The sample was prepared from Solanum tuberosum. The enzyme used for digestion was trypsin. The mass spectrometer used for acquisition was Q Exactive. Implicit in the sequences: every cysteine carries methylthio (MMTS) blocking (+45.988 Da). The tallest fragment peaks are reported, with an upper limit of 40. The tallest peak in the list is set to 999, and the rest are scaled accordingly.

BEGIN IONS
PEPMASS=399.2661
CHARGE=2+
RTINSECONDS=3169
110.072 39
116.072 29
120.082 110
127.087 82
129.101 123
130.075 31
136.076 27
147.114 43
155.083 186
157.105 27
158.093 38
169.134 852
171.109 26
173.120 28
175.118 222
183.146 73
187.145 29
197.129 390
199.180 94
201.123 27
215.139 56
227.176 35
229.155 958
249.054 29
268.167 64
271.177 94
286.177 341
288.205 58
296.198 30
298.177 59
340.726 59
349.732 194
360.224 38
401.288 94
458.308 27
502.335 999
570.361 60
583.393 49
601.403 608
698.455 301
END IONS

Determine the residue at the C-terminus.
R, that is, arginine.

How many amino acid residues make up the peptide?
It has 7 residues.

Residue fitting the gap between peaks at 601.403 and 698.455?
Delta = 97.052; match: proline (P) (residue mass 97.053).

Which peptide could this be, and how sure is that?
{"VPVTILR": 0.99}

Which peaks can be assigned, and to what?
502.335 (y4), 169.134 (a2), 601.403 (y5), 197.129 (b2), 698.455 (y6), 175.118 (y1), 349.732 (y6²⁺), 199.180 (internal IL-CO), 401.288 (y3), 271.177 (y2-NH3), 298.177 (internal PVT), 340.726 (y6-H2O²⁺), 288.205 (y2), 215.139 (internal TI), 583.393 (y5-H2O), 158.093 (y1-NH3), 227.176 (internal IL), 296.198 (b3), 187.145 (internal TI-CO), 201.123 (internal VT)

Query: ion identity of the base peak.
Peak at m/z 502.335, assigned y4: the last 4 residues (TILR), charge 1+.

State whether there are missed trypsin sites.
None.